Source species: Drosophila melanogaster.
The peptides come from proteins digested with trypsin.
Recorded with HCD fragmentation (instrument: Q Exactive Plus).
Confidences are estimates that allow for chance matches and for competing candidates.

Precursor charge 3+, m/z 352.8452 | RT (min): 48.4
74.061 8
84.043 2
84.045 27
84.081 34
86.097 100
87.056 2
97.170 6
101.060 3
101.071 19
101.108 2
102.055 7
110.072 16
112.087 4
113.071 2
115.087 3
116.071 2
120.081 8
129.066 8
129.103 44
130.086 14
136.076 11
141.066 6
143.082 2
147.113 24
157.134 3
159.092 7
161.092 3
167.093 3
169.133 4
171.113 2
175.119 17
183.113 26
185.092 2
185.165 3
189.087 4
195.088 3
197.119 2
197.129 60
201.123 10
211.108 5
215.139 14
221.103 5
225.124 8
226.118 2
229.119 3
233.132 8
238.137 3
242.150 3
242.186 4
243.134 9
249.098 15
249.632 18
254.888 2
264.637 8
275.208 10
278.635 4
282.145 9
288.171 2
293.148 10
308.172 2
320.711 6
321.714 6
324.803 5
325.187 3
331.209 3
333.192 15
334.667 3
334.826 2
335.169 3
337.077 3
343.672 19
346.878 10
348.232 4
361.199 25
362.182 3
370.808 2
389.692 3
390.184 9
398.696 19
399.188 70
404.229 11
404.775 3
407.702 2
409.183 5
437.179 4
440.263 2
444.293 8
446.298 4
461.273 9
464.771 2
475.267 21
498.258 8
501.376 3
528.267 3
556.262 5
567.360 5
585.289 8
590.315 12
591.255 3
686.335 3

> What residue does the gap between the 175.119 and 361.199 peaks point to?
The two peaks differ by 186.080; this matches tryptophan (W), residue mass 186.079.

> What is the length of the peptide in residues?
Peptide length = 8 residues.

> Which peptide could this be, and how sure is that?
- ELQTSHWR (99%)

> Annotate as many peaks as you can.
175.119: y1; 361.199: y2; 498.258: y3; 249.632: y3^2; 585.289: y4; 293.148: y4^2; 686.335: y5; 343.672: y5^2; 407.702: y6^2; 243.134: b2; 334.667: y5-H2O^2; 398.696: y6-H2O^2; 399.188: y6-NH3^2; 225.124: b2-H2O; 102.055: a1; 215.139: a2; 74.061: imm. T; 84.045: imm. E-H2O; 86.097: imm. L/I; 101.071: imm. Q; 110.072: imm. H; 112.087: imm. R-NH3; 159.092: imm. W

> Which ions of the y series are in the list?
y1, y2, y3, y4, y5 and y6.

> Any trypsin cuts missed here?
The peptide contains none.